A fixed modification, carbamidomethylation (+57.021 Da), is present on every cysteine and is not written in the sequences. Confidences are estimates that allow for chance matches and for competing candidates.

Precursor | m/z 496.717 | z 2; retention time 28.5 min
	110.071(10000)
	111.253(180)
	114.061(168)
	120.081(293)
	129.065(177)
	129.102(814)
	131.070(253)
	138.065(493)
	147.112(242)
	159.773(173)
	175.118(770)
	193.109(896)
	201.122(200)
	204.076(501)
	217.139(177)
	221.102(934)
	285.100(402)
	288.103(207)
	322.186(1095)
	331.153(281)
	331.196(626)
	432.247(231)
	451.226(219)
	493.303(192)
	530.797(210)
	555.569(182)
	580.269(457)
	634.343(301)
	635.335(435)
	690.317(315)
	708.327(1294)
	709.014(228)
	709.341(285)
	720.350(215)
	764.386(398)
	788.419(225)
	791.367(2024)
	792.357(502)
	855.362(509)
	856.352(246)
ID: HM(+15.99)QEEFR
Match probability: 0.99
Molecular formula: C41H61N13O14S | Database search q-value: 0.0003 | Protein match: GPI ethanolamine phosphate transferase 3, catalytic subunit (PIGO, Q8TEQ8) | Residues: 803-809 | Taxon: Homo sapiens | Precursor neutral mass: 991.419 Da
Annotated peaks: imm. H (110.071); y6-64 (791.367); y5 (708.327); y2 (322.186); b2-64 (221.102); y1 (175.118); y6 (855.362); y4 (580.269); b2 (285.100); y5-18 (690.317); imm. F (120.081); y3 (451.226)

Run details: The biological material was derived from Homo sapiens. Digestion: trypsin. MS2 spectra: HCD, acquired on Q Exactive.